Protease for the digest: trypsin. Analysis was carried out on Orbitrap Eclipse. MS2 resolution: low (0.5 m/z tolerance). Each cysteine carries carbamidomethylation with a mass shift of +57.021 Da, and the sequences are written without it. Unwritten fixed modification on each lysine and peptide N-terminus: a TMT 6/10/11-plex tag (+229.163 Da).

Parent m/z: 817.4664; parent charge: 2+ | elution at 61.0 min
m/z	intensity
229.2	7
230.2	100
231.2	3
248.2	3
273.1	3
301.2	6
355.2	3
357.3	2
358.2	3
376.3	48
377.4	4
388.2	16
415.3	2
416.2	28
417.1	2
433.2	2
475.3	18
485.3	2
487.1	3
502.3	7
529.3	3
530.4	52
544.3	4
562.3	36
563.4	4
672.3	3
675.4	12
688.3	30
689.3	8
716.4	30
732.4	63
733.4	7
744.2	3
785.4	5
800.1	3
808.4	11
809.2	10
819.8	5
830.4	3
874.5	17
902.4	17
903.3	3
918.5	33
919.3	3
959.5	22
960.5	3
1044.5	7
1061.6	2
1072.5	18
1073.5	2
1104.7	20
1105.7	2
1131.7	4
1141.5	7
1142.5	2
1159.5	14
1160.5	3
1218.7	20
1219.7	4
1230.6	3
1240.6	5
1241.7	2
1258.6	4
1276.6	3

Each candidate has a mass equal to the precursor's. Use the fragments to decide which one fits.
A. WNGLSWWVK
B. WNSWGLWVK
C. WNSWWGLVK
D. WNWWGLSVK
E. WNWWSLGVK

Candidate D, WNWWGLSVK.

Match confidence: 99%
Peak identities:
mz,ion
376.3,y1 +K
475.3,y2 +V
562.3,y3 +S
675.4,y4 +L
732.4,y5 +G
918.5,y6 +W
1104.7,y7 +W
1218.7,y8 +N
416.2,b1 +W
530.4,b2 +N
716.4,b3 +W
902.4,b4 +W
959.5,b5 +G
1072.5,b6 +L
1159.5,b7 +S
1258.6,b8 +V
1141.5,b7-H2O
1240.6,b8-H2O
388.2,a1
502.3,a2
688.3,a3
874.5,a4
1044.5,a6
1131.7,a7
1230.6,a8
808.4,prec-H2O^2
377.4,y1 iso1
417.1,b1 iso1
563.4,y3 iso1
733.4,y5 iso1
903.3,b4 iso1
919.3,y6 iso1
960.5,b5 iso1
1073.5,b6 iso1
1105.7,y7 iso1
1160.5,b7 iso1
1219.7,y8 iso1